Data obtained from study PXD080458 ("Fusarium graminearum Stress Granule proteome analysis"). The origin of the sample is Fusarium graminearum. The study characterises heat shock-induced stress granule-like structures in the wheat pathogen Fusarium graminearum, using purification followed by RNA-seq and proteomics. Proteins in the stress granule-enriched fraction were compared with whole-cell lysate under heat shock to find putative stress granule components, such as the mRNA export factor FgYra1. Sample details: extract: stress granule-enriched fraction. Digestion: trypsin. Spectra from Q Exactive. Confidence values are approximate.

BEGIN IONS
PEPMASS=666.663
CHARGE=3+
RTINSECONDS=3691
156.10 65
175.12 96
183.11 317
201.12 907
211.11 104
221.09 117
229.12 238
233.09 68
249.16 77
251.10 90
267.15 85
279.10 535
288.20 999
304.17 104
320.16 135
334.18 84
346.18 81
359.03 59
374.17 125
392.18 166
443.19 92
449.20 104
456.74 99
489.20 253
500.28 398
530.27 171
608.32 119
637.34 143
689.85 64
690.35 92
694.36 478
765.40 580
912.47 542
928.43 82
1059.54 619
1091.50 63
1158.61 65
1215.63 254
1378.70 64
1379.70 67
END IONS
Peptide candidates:
#1 EVYDLYGVFFAGHPDLR - almost certain
Modifications: none; Monoisotopic mass: 1996.9683 Da; Matched intensity: 89%; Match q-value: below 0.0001; Stretches of unproven order: E1-V2, D4-L5, P14-D15
Ions assigned: 175.12 is y1, 201.12 is a2, 211.11 is b2-H2O, 221.09 is YG internal, 229.12 is b2, 251.10 is YD-CO internal, 279.10 is YD internal, 288.20 is y2, 304.17 is GVF internal, 320.16 is YGV internal, 334.18 is LYG internal, 374.17 is b3-H2O, 392.18 is b3, 449.20 is DLYG internal, 456.74 is y8^2+, 489.20 is b4-H2O, 500.28 is y4, 530.27 is y9^2+, 608.32 is y11^2+, 637.34 is y5, 689.85 is y12^2+, 690.35 is y12^2+ isotope, 694.36 is y6, 765.40 is y7, 912.47 is y8, 1059.54 is y9, 1158.61 is y10, 1215.63 is y11, 1378.70 is y12, 1379.70 is y12 isotope